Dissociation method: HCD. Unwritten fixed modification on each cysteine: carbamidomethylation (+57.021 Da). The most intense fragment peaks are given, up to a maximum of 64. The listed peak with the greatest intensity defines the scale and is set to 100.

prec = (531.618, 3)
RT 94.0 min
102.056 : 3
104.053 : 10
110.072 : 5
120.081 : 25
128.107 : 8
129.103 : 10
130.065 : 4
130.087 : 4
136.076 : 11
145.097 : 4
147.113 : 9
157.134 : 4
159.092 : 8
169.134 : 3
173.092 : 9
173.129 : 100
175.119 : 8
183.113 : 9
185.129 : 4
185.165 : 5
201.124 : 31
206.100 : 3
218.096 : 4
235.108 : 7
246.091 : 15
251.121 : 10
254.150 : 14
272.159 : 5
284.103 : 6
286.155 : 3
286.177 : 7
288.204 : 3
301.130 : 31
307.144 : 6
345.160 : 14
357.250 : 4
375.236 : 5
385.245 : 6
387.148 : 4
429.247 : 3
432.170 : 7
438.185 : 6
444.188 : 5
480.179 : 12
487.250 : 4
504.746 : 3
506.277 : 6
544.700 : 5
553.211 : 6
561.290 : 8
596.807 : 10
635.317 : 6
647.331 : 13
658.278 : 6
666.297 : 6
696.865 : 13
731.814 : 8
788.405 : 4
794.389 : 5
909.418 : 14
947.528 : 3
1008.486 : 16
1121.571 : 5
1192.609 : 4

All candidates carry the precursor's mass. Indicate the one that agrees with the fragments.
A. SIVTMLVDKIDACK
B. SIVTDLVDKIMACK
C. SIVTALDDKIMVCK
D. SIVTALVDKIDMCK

Answer: D
Matched b and y ion counts: 7 for A, 7 for B, 11 for C and 16 for D.

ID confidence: confident, 99%
Peak identities: M immonium = 104.053; y1-H2O = 129.103; y1-NH3 = 130.087; TA-CO internal = 145.097; y1 = 147.113; AL-CO internal = 157.134; TA internal = 173.092; a2 = 173.129; b2-H2O = 183.113; AL internal = 185.129; b2 = 201.124; VTA-H2O internal = 254.150; VTA internal = 272.159; TAL internal = 286.177; y2 = 307.144; IVTA internal = 385.245; y3 = 438.185; y8 2+ = 504.746; y4 = 553.211; y9 2+ = 561.290; y10 2+ = 596.807; y11 2+ = 647.331; y5 = 666.297; y12 2+ = 696.865; y6 = 794.389; y7 = 909.418; y8 = 1008.486; y9 = 1121.571; y10 = 1192.609